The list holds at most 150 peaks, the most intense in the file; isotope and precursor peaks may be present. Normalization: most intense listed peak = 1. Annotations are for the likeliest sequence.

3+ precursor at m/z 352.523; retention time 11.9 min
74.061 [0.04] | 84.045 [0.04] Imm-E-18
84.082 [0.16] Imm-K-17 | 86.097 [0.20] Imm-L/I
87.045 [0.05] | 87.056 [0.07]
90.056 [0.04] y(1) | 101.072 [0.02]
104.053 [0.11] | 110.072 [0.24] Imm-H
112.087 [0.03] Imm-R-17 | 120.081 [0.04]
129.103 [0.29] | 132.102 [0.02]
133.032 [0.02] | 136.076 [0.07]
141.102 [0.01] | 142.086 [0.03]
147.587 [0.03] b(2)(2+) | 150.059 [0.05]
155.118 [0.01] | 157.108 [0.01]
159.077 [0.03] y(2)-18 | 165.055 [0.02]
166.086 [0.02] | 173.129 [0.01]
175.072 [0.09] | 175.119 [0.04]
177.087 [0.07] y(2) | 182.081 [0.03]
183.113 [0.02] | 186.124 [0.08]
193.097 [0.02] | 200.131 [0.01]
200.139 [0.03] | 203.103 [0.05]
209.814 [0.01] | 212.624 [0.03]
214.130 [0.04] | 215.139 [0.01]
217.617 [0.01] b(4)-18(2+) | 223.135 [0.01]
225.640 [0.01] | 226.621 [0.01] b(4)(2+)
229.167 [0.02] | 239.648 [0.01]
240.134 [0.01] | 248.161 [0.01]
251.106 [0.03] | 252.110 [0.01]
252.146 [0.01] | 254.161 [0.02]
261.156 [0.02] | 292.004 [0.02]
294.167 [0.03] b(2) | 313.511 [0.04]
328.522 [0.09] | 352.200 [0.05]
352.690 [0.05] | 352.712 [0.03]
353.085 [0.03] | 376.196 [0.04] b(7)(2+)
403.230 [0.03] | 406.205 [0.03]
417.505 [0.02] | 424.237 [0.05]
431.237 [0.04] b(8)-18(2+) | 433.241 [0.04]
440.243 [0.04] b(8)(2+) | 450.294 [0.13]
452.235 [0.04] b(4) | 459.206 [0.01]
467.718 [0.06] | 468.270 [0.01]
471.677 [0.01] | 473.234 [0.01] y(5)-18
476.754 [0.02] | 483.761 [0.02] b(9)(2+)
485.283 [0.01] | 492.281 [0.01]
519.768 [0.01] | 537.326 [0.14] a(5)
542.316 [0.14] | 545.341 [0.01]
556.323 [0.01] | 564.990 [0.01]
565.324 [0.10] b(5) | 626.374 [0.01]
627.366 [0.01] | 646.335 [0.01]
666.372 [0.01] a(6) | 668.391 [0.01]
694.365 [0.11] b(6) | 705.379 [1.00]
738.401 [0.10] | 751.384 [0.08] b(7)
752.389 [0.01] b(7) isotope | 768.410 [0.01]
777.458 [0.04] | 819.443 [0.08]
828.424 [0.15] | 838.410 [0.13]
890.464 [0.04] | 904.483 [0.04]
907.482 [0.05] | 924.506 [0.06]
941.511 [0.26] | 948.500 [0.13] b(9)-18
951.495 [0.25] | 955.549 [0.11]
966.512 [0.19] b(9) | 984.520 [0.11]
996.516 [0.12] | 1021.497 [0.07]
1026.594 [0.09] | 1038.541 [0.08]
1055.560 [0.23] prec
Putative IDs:
#1 HRASLEGKSA (highly likely)
Calculated monoisotopic mass: 1054.5520 Da; Intensity explained: 29%; Measured neutral mass: 1054.547 Da

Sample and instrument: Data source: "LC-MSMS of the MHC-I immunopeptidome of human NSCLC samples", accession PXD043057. Species: Homo sapiens. The sample: material: lung tumor tissue; clinical group: non-small cell lung carcinoma; extract: MHC class I immunoprecipitation (W6/32), eluted peptides. The workflow contained no protease digestion step. Analysis was carried out on orbitrap.